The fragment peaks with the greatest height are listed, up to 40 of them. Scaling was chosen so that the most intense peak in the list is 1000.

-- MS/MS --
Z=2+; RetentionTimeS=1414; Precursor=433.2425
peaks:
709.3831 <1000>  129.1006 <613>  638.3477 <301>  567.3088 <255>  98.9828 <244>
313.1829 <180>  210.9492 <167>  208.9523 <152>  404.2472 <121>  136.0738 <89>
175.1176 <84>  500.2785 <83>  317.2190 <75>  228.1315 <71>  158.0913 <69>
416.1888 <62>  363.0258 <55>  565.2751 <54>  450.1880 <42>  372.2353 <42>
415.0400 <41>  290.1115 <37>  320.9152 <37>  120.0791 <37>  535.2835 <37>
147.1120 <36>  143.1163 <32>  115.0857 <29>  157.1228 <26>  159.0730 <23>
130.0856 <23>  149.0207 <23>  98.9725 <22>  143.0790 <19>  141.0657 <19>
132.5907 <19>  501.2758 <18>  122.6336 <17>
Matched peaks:
m/z 147.1120: y1+
m/z 317.2190: y3+
m/z 404.2472: y4+
m/z 567.3088: y5+
m/z 638.3477: y6+
m/z 709.3831: y7+
m/z 228.1315: b3+
m/z 130.0856: y1-NH3+
m/z 129.1006: a2+
m/z 115.0857: int. AA-CO
m/z 143.0790: int. AA
m/z 136.0738: immonium Y
Best hit: GVAAYSGIK [99%]
Modifications: none | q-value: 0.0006 | Taxon: Drosophila melanogaster | Precursor neutral mass: 864.470 Da | Residues the ladder does not order: G1-V2, G7-I8

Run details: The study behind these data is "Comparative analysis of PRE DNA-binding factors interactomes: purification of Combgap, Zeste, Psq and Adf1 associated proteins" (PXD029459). The material is from Drosophila melanogaster. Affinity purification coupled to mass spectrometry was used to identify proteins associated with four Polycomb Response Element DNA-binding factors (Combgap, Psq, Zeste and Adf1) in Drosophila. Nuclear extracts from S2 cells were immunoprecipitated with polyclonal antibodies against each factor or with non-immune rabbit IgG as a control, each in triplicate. Sample conditions: strain: S2 cells; material: nuclear extract; extract: immunoprecipitation eluate. Digest: trypsin. Mass spectrometer: Orbitrap Fusion Lumos.